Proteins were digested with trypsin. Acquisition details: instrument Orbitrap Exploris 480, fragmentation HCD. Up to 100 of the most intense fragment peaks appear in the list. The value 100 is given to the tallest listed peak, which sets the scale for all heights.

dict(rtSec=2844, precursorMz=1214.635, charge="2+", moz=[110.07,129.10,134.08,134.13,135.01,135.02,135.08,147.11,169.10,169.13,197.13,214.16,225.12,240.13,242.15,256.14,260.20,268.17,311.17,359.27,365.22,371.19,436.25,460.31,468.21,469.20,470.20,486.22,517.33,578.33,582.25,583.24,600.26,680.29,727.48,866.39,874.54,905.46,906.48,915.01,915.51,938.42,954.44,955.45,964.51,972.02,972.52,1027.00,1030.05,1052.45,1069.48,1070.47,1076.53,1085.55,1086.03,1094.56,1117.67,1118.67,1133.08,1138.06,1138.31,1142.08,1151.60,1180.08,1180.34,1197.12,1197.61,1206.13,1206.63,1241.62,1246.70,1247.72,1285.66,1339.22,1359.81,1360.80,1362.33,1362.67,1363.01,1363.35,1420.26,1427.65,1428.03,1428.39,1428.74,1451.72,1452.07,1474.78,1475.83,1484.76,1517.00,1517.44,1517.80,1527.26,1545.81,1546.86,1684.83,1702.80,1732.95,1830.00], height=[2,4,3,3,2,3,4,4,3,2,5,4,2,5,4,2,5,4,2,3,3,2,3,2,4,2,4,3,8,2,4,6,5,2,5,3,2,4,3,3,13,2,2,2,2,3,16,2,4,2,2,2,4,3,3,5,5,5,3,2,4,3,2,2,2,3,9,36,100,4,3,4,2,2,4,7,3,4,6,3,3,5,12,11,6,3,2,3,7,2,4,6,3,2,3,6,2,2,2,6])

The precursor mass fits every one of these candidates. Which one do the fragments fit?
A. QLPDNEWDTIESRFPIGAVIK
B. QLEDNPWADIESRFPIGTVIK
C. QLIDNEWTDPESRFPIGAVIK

Choose B, QLEDNPWADIESRFPIGTVIK. Matched b and y ions stand at 5 for A, 17 for B and 5 for C.

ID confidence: almost certain
Fragment matches:
129.10 y1-H2O
147.11 y1
214.16 a2
225.12 b2-NH3
242.15 b2
260.20 y2
268.17 int PIG
359.27 y3
371.19 b3
460.31 y4
468.21 b4-H2O
469.20 b4-NH3
470.20 int PWAD
486.22 b4
517.33 y5
582.25 b5-H2O
583.24 b5-NH3
600.26 b5
680.29 b6-NH3
727.48 y7
874.54 y8
906.48 y16-NH3^2+
915.01 y16^2+
954.44 b8
955.45 b8 isotope
972.02 y17^2+
1027.00 b18-NH3^2+
1052.45 b9-NH3
1076.53 b19-NH3^2+
1085.55 y19-NH3^2+
1117.67 y10
1118.67 y10 isotope
1133.08 b20-NH3^2+
1142.08 y20-NH3^2+
1206.13 p-NH3^2+
1206.63 p-NH3^2+ isotope
1246.70 y11
1359.81 y12